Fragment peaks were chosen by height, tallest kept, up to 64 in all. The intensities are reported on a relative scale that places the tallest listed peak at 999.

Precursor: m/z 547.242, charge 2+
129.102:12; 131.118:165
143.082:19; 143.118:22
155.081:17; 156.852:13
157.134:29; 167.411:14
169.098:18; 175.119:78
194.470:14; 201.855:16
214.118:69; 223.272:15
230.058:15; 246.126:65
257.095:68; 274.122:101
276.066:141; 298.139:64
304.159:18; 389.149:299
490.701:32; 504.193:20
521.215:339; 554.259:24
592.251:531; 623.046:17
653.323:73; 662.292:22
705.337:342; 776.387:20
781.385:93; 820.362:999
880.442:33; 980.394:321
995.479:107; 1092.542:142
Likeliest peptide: LC[+57.0215]DLAGC[+57.0215]ER - 99%
PTMs: carbamidomethylation on C2 and carbamidomethylation on C7 | Matched intensity: 74% | Bond coverage: 7 of 8
Fragment matches:
175.119 y1
304.159 y2
521.215 y4
592.251 y5
705.337 y6
820.362 y7
980.394 y8
490.701 y8^2
274.122 b2
389.149 b3
246.126 a2
276.066 internal-C[+57.0215]D

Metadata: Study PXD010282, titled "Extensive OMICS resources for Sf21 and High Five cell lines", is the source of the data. Species listed for the study: Spodoptera frugiperda and Trichoplusia ni. Sample details: strain: High Five; material: cells; extract: tryptic peptides, high pH reversed-phase prefractionated; method: MaxQuant Andromeda peak list, HCD FTMS. The enzyme used for digestion was trypsin. These are deconvoluted peaks, so an ion of higher charge, the precursor included, can appear at its 1+ m/z.